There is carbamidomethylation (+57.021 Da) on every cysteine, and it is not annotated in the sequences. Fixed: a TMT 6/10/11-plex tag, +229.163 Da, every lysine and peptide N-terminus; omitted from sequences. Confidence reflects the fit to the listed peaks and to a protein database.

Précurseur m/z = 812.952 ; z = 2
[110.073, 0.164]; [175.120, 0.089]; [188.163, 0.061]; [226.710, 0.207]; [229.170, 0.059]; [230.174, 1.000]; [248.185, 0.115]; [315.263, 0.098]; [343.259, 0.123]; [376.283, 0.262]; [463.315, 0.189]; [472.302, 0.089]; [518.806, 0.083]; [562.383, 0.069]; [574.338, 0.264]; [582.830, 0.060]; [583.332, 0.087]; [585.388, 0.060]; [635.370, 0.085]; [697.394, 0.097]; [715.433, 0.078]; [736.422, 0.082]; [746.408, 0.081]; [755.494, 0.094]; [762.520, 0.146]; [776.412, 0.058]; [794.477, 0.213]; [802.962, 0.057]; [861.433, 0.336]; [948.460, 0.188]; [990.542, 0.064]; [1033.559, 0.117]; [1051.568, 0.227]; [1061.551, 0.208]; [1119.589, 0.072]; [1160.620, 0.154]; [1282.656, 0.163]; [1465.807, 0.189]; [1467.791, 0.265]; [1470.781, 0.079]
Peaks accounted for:
y1	175.12
y5	574.34
y7	776.41
y9	990.54
y10	1119.59
y11	1282.66
b1	343.26
b3	635.37
b4	736.42
b7	1051.57
b7-H2O	1033.56
a1	315.26
intact tag	230.17
ID: LYETLSDIQTGR, probability 99%
PTMs: only the fixed ones; Calculated monoisotopic mass: 1623.8671 Da; Intensity explained: 40%; Cleavages seen: 7 of 11; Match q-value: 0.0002; Observed mass: 1623.889 Da; Residues whose order the peaks leave open: S6-D7, I8-G11

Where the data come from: The sample was taken from Arabidopsis thaliana. The digesting enzyme was trypsin. Instrument = Q Exactive; fragmentation = HCD.